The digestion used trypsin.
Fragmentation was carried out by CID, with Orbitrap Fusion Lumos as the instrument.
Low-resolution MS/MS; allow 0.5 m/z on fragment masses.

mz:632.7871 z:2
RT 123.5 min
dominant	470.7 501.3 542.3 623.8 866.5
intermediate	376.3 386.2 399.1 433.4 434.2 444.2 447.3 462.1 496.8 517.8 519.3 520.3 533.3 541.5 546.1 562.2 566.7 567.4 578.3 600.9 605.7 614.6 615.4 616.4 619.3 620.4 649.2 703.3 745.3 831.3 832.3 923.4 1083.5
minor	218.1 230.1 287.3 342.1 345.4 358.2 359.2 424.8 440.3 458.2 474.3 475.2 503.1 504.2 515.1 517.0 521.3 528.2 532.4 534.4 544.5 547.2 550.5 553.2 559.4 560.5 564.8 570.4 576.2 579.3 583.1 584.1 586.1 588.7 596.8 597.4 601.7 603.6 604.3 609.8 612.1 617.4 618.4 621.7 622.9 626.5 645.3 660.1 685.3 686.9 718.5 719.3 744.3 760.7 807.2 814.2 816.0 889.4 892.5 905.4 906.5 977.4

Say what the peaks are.
* 342.1 = y2
* 399.1 = y3
* 562.2 = y4
* 649.2 = y5
* 359.2 = b1
* 458.2 = b2
* 616.4 = b4
* 703.3 = b5
* 866.5 = b6
* 923.4 = b7
* 1083.5 = b8
* 440.3 = b2-H2O
* 685.3 = b5-H2O
* 905.4 = b7-H2O
* 623.8 = p-H2O^2
* 617.4 = b4 isotope

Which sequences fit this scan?
[TMT6plex]-EVGTSYGC[Carbamidomethyl]Y
Est. probability: 0.99

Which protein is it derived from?
Glycerol kinase (Gk, Q63060), residues 357 to 365.

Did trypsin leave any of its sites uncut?
It has none.

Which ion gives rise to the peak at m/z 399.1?
m/z 399.1 is y3: the last 3 residues (GCY), charge 1+.

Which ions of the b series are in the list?
b1, b2, b4, b5, b6, b7 and b8.